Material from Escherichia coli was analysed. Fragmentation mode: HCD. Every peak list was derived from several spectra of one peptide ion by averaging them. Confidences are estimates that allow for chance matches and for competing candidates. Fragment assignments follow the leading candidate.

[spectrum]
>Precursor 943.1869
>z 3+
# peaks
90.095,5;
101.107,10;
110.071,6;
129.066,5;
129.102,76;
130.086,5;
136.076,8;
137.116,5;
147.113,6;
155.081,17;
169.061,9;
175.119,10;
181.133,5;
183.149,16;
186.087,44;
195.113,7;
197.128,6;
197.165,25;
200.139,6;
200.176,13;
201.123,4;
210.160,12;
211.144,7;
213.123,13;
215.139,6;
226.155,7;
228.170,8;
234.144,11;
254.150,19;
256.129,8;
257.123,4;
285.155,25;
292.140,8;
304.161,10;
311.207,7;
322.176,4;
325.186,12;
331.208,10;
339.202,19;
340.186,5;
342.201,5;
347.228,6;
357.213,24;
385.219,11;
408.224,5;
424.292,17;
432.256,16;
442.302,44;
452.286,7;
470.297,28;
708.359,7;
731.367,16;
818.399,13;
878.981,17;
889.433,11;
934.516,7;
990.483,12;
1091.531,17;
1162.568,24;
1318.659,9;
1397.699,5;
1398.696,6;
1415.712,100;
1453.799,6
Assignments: 175.119 [y1], 331.208 [y3], 731.367 [y7], 818.399 [y8], 889.433 [y9], 990.483 [y10], 1091.531 [y11], 1162.568 [y12], 1318.659 [y14], 1415.712 [y15], 708.359 [y15^2], 1397.699 [y15-H2O], 1398.696 [y15-NH3], 228.170 [a3], 186.087 [AGG internal], 254.150 [PGV internal], 256.129 [ASP internal], 257.123 [AAGG internal], 322.176 [EIP-H2O internal], 325.186 [PGVA internal], 340.186 [EIP internal], 342.201 [VEI internal], 101.107 [imm(K)]
Interpretation: AALAAGGEAAKK(+32.06)VEIPGVATTASPSSEVGR
Confidence in the match: 0.90
PTMs: a deuterated dimethyl label on K12
Elemental formula: C121H203[2H]4N35O42
Calculated mass: 2826.5389 Da
Cleavages seen: 10 of 29
From protein: Protein YdgH (ydgH, P76177)
Protein's organism: Escherichia coli